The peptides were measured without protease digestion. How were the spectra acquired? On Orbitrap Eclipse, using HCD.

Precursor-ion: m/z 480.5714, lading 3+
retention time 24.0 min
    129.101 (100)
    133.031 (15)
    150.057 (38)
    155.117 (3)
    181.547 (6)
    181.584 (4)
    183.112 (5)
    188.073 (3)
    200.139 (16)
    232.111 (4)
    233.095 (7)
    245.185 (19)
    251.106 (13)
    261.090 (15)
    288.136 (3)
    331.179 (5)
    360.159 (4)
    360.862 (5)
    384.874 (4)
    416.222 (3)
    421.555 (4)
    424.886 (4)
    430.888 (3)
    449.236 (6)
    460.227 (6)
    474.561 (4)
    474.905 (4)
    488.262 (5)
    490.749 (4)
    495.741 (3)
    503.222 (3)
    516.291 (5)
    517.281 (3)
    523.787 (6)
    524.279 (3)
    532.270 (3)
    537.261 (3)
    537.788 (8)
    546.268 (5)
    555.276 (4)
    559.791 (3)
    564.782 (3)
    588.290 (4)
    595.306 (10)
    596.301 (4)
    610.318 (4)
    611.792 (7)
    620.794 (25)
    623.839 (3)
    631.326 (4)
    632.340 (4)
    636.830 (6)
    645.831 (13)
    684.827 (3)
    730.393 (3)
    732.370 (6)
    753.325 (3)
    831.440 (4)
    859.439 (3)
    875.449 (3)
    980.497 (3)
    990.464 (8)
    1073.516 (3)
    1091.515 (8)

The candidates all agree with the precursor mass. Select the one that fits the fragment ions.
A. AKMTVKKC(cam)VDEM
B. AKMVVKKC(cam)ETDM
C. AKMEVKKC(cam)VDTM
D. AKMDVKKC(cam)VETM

C
Match counts for b and y ions: 8 for A, 8 for B, 15 for C and 9 for D.

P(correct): 0.99
Peak annotations:
ion	m/z
y1	150.057
b2-NH3	183.112
b2	200.139
y2-H2O	233.095
y2	251.106
int ME	261.090
b3	331.179
int MEV	360.159
b4	460.227
parent-H2O^3	474.561
parent-NH3^3	474.905
b8^2	488.262
y8^2	490.749
b9^2	537.788
y9-H2O^2	546.268
y9^2	555.276
b10^2	595.306
y10-H2O^2	611.792
y10^2	620.794
b11-H2O^2	636.830
b11^2	645.831
y11^2	684.827
y6	753.325
y8	980.497
y9-H2O	1091.515